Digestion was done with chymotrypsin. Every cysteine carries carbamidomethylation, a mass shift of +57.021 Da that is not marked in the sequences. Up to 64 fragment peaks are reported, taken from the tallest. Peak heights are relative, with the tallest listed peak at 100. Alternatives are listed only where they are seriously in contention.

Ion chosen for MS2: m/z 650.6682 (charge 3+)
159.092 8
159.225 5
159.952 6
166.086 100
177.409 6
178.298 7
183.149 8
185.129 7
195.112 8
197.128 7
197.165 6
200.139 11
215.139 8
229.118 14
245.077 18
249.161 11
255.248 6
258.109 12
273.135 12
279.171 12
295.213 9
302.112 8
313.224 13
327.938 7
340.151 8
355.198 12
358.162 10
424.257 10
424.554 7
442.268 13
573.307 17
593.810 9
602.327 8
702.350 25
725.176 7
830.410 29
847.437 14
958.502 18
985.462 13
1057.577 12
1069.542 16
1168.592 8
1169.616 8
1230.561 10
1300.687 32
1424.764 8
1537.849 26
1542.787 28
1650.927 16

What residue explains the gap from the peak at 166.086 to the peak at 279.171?
The gap amounts to 113.085; the matching residue is leucine or isoleucine (L/I) at residue mass 113.084.

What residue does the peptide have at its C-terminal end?
That is phenylalanine (F).

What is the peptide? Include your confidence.
- KAIEMEQKVEQLDEIF (secure)

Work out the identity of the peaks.
y1 = 166.086, int. AI = 185.129, b2 = 200.139, int. VE = 229.118, int. DE = 245.077, int. EQ = 258.109, y2 = 279.171, b3-H2O = 295.213, b3 = 313.224, int. LDE-H2O = 340.151, int. LDE = 358.162, b4-H2O = 424.257, b4 = 442.268, b5 = 573.307, b10^2 = 593.810, b6 = 702.350, b7 = 830.410, b8 = 958.502, b9 = 1057.577, b13 = 1542.787

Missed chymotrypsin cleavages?
No cut occurred after L12, so the count is 1.

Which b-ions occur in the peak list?
b2, b3, b4, b5, b6, b7, b8, b9, b10 and b13.